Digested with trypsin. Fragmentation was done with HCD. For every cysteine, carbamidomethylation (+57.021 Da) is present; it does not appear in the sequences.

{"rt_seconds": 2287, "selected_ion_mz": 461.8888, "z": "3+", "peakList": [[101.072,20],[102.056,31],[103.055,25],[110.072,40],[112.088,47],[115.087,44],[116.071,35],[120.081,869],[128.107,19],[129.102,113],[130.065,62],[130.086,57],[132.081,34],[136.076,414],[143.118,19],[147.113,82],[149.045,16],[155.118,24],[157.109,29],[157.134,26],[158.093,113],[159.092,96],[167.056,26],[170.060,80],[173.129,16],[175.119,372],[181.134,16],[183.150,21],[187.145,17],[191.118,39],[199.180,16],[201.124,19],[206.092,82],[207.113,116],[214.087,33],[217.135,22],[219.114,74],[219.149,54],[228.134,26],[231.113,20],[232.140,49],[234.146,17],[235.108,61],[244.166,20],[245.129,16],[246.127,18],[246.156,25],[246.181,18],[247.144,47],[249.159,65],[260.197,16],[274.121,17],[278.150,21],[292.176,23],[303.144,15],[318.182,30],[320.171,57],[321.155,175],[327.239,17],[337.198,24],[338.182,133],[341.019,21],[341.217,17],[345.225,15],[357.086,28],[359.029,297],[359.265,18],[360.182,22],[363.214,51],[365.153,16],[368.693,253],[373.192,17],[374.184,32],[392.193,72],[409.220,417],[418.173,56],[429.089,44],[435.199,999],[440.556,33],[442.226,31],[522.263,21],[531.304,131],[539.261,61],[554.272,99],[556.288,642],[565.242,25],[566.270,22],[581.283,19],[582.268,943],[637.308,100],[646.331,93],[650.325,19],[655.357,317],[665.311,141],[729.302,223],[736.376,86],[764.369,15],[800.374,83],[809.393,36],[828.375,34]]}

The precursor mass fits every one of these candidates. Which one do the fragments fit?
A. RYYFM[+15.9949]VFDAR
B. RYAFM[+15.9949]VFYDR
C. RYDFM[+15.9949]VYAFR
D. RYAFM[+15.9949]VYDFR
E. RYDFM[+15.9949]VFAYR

Option E.

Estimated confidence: secure
Fragment assignments: 112.088 [R-NH3 immonium], 120.081 [F immonium], 136.076 [Y immonium], 157.109 [y1-H2O], 158.093 [y1-NH3], 175.119 [y1], 191.118 [int. FA-CO], 207.113 [int. AY-CO], 219.114 [int. FA], 219.149 [int. VF-CO], 235.108 [int. AY], 247.144 [int. VF], 292.176 [a2], 303.144 [b2-NH3], 318.182 [int. VFA], 320.171 [b2], 321.155 [y2-NH3], 338.182 [y2], 365.153 [b5^2], 392.193 [y3-NH3], 409.220 [y3], 418.173 [b3-NH3], 435.199 [b3], 440.556 [prec-CH4SO^3], 539.261 [y4-NH3], 554.272 [a4], 556.288 [y4], 565.242 [b4-NH3], 582.268 [b4], 655.357 [y5], 729.302 [b5], 764.369 [b6-CH4SO], 800.374 [a6], 828.375 [b6]